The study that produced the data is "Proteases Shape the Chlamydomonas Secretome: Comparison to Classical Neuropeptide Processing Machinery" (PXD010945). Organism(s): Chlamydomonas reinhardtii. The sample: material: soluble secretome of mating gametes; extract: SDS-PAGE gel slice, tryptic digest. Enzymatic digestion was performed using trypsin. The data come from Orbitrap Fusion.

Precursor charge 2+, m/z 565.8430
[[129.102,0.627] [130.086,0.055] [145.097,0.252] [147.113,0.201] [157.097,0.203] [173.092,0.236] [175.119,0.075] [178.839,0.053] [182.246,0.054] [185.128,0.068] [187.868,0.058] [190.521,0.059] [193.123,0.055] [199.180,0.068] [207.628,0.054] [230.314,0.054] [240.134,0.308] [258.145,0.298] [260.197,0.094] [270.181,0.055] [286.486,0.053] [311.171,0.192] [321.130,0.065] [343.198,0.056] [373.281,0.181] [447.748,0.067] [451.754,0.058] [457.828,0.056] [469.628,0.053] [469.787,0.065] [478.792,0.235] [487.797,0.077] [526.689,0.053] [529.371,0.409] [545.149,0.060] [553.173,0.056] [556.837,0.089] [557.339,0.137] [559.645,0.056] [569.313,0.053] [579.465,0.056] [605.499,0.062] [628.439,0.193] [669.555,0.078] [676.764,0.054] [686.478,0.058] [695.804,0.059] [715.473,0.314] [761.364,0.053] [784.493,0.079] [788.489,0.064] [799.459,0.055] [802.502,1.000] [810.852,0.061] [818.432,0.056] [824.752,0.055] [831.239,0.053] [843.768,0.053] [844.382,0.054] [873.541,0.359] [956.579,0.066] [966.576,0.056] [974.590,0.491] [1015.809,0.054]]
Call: GVTASSVGVLLK (firm, 99%)
Chemical formula: C50H91N13O16
Calculated monoisotopic mass: 1129.6707 Da
Precursor mass error: +0.7 ppm
Share of listed intensity explained: 72%
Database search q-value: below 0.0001
Organism: Chlamydomonas reinhardtii
Stretches of unproven order: G1-V2, G8-V9
Fragment ions:
  147.113 y1
  260.197 y2
  373.281 y3
  529.371 y5
  628.439 y6
  715.473 y7
  802.502 y8
  873.541 y9
  974.590 y10
  487.797 y10^2+
  157.097 b2
  258.145 b3
  130.086 y1-17
  784.493 y8-18
  956.579 y10-18
  478.792 y10-18^2+
  240.134 b3-18
  311.171 b4-18
  129.102 a2
  556.837 prec-18^2+
  145.097 TA-28 internal
  173.092 TA internal
  270.181 GVL internal
  343.198 SVGV internal